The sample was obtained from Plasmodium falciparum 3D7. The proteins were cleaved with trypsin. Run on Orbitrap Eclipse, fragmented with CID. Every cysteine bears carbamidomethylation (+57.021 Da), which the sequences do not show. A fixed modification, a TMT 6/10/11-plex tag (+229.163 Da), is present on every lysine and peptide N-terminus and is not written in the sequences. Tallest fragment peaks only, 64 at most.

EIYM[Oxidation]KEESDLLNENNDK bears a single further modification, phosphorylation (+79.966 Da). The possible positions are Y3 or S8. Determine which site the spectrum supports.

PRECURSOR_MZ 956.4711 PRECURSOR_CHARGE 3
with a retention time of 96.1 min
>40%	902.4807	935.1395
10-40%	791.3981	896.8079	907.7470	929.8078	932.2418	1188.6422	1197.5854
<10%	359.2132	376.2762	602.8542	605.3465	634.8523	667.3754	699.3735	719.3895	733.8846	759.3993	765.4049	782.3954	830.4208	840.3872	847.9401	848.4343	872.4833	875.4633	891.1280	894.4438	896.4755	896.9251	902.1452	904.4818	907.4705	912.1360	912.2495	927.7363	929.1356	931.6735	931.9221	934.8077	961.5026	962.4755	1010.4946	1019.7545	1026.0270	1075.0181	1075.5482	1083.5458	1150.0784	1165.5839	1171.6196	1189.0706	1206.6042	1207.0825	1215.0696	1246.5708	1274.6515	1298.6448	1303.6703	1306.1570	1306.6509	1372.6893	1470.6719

When tested against b6++ at 634.8523, b7++ at 699.3735 and b4+ at 782.3954, the placement at S8 holds and the placement at Y3 does not. The site is S8, that is, EIYM[Oxidation]KEES[Phospho]DLLNENNDK.

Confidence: 99%
Labelled peaks:
parent-CH4SO+++	935.14
y8+	1188.64
b9-H3PO4++	791.40
b16-H3PO4++	1197.59
y1+	376.28
b11-H3PO4++	904.48
b9++	840.39
b16++	1246.57
b8-H3PO4++	733.88
y5+	848.43
y4+	719.39
y6+	962.48
y9+	1303.67
b6++	634.85
b7++	699.37
b4+	782.40
b12-H3PO4++	961.50
b13++	1075.02
b10-H3PO4++	847.94
b13-H3PO4++	1026.03
b10++	896.93
y8-NH3+	1171.62
y3+	605.35
y10-H3PO4+	1372.69
y5-H2O+	830.42
y10+	1470.67
b12++	1010.49
b1+	359.21